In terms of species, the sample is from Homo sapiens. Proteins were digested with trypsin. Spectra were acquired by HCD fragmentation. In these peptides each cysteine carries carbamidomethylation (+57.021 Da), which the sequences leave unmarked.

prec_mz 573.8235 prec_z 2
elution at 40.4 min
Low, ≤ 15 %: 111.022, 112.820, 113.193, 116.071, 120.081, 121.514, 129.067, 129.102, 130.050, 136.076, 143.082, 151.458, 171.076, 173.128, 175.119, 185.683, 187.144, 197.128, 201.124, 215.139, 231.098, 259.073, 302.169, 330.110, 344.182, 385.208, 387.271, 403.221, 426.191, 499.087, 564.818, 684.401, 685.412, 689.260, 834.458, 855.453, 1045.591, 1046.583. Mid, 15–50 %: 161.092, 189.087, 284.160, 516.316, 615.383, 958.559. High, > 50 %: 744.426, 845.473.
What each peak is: 175.119: y(1) +R, 387.271: y(3) +IV, 516.316: y(4) +E, 615.383: y(5) +V, 744.426: y(6) +Q[Deamidated], 845.473: y(7) +T, 958.559: y(8) +L, 1045.591: y(9) +S, 189.087: b(2) +TS, 302.169: b(3) +L, 403.221: b(4) +T, 171.076: b(2)-H2O, 284.160: b(3)-H2O, 385.208: b(4)-H2O, 855.453: b(8)-H2O, 161.092: a(2), 564.818: p-H2O²⁺, 173.128: int. SL-CO, 187.144: int. LT-CO, 197.128: int. LT-H2O, 201.124: int. SL, 215.139: int. LT, 231.098: int. TQ[Deamidated], 344.182: int. LTQ[Deamidated]
Match: TSLTQ[Deamidated]VEIVR, probability 99%
Modifications: deamidation on Q5
Calculated monoisotopic mass: 1145.6292 Da
Precursor mass error: +2.8 ppm
Bonds covered: 8 of 9
Source protein: Rho guanine nucleotide exchange factor 26 (ARHGEF26, Q96DR7)
Species: Homo sapiens
Precursor neutral mass: 1145.632 Da
Residues whose order the peaks leave open: I8-V9